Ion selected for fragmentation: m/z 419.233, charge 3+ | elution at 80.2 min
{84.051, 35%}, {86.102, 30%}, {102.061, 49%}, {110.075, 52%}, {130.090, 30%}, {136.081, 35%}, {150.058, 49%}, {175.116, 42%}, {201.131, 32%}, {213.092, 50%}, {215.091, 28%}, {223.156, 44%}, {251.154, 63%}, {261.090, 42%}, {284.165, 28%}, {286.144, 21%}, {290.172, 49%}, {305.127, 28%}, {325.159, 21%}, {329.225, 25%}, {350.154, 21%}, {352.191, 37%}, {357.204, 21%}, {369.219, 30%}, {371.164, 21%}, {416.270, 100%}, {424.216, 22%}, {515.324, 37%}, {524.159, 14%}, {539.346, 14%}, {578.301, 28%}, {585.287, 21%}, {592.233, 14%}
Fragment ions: {"175.12": "y1 +R", "515.32": "y4 +VIQ", "251.15": "b2 +HL", "352.19": "b3 +T", "578.30": "b5 +PE", "286.14": "y2-17", "223.16": "a2"}
Peptide call: HLTPEYVIQR
Match confidence: weak, 45%
Alternatives: HITPEYVIQR [weak, 45%]
Leucine and isoleucine cannot be told apart here.

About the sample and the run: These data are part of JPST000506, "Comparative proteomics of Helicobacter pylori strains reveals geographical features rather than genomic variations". Recorded for this sample: organism: Helicobacter pylori. Protease: trypsin.